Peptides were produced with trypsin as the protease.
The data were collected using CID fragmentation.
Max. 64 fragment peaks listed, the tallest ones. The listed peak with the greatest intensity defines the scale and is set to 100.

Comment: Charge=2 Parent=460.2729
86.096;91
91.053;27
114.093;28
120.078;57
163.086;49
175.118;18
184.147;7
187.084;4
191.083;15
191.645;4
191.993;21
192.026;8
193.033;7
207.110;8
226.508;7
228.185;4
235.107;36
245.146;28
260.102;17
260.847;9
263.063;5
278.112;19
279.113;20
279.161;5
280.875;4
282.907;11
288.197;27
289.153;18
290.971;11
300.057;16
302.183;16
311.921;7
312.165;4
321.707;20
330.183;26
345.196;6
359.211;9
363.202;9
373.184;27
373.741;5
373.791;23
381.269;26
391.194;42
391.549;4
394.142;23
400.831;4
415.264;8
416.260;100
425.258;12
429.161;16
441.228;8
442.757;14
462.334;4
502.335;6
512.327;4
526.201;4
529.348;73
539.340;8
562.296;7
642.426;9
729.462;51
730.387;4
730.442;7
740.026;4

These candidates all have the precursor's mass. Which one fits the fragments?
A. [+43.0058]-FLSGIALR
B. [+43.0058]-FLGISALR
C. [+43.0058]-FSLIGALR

C fits best. Looking at matched b and y ions, we get 5 for A, 3 for B and 8 for C.

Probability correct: 90%
Interpreted peaks: 175.12 = y1, 416.26 = y4, 529.35 = y5, 642.43 = y6, 729.46 = y7, 191.08 = b1, 278.11 = b2, 391.19 = b3, 512.33 = y5-NH3, 260.10 = b2-H2O, 373.18 = b3-H2O, 163.09 = a1, 363.20 = a3, 86.10 = L/I immonium, 120.08 = F immonium